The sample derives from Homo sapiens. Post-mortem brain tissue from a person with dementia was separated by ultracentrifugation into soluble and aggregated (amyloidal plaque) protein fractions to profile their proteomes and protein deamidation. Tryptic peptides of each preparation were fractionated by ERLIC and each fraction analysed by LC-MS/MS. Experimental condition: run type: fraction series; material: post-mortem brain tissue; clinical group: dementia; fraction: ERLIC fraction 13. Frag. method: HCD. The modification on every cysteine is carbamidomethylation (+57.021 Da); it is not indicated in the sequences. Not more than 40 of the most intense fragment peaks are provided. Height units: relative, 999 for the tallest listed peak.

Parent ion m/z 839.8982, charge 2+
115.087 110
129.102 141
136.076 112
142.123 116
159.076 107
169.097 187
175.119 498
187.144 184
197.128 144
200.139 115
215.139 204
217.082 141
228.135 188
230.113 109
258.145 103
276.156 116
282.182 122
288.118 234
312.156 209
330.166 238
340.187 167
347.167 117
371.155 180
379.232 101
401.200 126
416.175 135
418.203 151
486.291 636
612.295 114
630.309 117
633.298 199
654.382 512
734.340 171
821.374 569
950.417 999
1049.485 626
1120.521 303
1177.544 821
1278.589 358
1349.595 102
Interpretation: LTN[Deamidated]ATGAVESTSQAGDR (firm, 99%)
Modifications: deamidation on N3; Chemical formula: C66H111N21O30; Theoretical neutral mass: 1677.7806 Da; Mass error: +0.8 ppm; Matched intensity: 70%; Protein: Protein kinase C and casein kinase substrate in neurons protein 1 (PACSIN1, Q9BY11); Organism: Homo sapiens
Labelled peaks: 950.417 (y9), 1177.544 (y12), 1049.485 (y10), 821.374 (y8), 175.119 (y1), 1278.589 (y13), 1120.521 (y11), 330.166 (b3), 288.118 (int TN[Deamidated]A), 312.156 (b3-H2O), 215.139 (b2), 633.298 (y6), 228.135 (int GAV), 187.144 (a2), 734.340 (y7), 418.203 (y4), 197.128 (b2-H2O), 217.082 (int TN[Deamidated]), 401.200 (b4), 630.309 (b7), 347.167 (y3), 612.295 (b7-H2O), 230.113 (int ATG), 159.076 (int TG)